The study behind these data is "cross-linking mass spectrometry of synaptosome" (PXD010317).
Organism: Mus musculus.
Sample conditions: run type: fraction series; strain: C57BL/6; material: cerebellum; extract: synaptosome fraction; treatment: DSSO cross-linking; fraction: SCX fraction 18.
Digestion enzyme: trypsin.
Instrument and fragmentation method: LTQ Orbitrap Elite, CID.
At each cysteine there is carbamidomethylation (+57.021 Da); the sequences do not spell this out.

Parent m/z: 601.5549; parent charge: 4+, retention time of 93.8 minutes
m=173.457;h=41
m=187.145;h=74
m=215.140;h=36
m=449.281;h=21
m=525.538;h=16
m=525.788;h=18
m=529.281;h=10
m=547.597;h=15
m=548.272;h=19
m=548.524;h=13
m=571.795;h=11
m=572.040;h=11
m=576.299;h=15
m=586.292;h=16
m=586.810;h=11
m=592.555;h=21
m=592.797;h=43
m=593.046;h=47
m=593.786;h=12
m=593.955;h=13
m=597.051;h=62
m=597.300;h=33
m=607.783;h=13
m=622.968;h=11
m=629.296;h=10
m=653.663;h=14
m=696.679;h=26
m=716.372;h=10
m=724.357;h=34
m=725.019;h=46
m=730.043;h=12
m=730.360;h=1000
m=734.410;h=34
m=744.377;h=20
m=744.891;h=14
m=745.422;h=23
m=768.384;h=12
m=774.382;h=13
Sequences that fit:
  TITEQQRDSLSHDFNGLNLSK, probability 0.90
Elemental formula: C101H163N31O37
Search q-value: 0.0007
Protein's organism: Mus musculus
Precursor neutral mass: 2402.190 Da
Residues whose order the peaks leave open: T1-I2, Q5-D8, S9-F14, N15-K21
Identified fragments: 187.145 = a2; 215.140 = b2; 597.051 = prec-H2O 4+; 597.300 = prec-NH3 4+; 653.663 = y17 3+; 696.679 = y18 3+; 716.372 = y13 2+; 730.360 = y19 3+; 745.422 = y7